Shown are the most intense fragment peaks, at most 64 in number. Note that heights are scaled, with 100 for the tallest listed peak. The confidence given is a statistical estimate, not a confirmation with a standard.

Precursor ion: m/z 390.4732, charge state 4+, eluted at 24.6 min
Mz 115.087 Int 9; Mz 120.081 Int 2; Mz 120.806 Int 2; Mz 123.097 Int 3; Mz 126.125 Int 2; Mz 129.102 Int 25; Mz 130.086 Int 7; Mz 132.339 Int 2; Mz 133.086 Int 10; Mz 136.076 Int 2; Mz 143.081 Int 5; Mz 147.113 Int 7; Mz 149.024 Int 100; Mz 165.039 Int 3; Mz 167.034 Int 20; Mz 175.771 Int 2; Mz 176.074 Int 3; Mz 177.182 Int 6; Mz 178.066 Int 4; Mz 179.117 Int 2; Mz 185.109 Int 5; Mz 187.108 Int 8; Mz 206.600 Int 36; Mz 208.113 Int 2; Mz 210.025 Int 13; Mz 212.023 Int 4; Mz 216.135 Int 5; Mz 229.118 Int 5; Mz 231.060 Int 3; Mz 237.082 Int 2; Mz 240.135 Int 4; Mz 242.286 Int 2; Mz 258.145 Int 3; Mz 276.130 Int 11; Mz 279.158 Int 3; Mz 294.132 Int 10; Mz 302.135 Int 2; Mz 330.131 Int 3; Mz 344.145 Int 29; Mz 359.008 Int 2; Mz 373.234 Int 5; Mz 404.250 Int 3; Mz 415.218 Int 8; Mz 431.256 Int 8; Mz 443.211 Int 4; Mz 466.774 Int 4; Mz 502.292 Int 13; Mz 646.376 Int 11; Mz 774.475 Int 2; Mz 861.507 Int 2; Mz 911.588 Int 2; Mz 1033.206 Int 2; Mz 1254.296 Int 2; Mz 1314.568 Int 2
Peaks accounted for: {"y1+ +K": 147.113, "y3+ +KE": 404.250, "y5+ +LE": 646.376, "y6+ +K": 774.475, "y7+ +S": 861.507, "y7++": 431.256, "y8++ +A": 466.774, "y9++ +A": 502.292, "b2+ +ID": 229.118, "b3+ +D": 344.145, "b4+ +V": 443.211, "y1-H2O+": 129.102, "y1-NH3+": 130.086, "y2-H2O+": 258.145, "a4+": 415.218, "internal-DDV": 330.131}
Match: IDDVIAASKLEKEK
Est. probability: 99%
Modified residues: none
Precursor error: +1.5 ppm
Source protein: Thermosome subunit (PFDSM3638_09940, A0A5C0XS07)
Protein's organism: Pyrococcus furiosus
Neutral mass: 1557.864 Da
Stretches of unproven order: I1-D2, L10-E11, K12-E13

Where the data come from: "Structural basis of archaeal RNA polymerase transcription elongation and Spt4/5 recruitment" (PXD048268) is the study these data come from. The biological material was derived from Pyrococcus furiosus. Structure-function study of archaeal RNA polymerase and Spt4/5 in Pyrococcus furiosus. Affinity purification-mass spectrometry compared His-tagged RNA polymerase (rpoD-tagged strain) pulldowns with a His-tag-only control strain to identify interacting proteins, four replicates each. The sample: strain: HisOnly; material: His-tag affinity eluate from cell lysate; genotype: plasmid expressing 6xHis-tag only; treatment: pulldown bait: His-tag only (control); time: 12 hours growth; medium: half-strength SME with yeast extract, peptone, pyruvate; setting: 95 °C, anaerobic. enzyme=trypsin. Source instrument: Q Exactive HF.